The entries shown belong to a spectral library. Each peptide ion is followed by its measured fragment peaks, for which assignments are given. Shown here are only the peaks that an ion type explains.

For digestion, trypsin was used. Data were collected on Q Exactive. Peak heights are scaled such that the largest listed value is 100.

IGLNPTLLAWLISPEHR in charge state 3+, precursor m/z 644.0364
143.118 13 a_2
159.091 52 imm. W
171.113 27 b_2
175.119 33 y_1
181.097 11 int. PT-H2O
183.112 5 int. IS-H2O
199.108 8 int. PT
199.179 16 int. LL-CO
200.140 5 int. LN-CO
201.123 11 int. IS
212.103 9 int. NP
227.175 9 int. LL
228.135 17 int. LN
269.639 8 y_4 2+
284.197 11 b_3
285.155 14 int. GLN
312.177 38 y_2
313.154 9 y_5 2+
398.240 12 b_4
425.273 14 int. PTLL
496.310 10 int. PTLLA
538.273 58 y_4
625.304 92 y_5
682.394 11 int. PTLLAW
692.398 9 b_7-NH3
709.416 10 b_7
738.388 100 y_6
851.471 43 y_7
893.537 8 b_9
894.541 9 b_9 M+1
1037.555 40 y_8
1079.634 8 b_10
1108.590 32 y_9
1221.673 17 y_10
Estimated probability: 99%